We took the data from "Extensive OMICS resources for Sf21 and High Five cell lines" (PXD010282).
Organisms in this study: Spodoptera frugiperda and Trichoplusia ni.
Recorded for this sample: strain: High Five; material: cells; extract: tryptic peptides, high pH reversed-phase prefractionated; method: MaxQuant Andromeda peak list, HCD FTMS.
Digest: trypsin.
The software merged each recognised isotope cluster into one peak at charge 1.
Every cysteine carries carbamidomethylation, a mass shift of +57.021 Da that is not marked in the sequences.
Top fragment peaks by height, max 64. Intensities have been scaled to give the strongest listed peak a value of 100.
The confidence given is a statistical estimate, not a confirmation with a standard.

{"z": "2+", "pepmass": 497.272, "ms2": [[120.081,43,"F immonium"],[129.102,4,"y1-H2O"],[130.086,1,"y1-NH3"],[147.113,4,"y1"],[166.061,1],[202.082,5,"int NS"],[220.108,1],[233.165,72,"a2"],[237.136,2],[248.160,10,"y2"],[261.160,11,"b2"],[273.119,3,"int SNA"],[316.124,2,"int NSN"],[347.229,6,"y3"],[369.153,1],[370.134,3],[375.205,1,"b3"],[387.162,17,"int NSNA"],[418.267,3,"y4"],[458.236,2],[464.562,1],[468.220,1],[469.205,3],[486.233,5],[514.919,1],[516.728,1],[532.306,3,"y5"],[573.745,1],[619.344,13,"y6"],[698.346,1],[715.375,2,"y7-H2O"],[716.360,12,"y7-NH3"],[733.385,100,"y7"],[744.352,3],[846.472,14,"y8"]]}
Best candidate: FINSNAVTK - secure
PTMs: none | Calculated mass: 992.5291 Da | Share of listed intensity explained: 92% | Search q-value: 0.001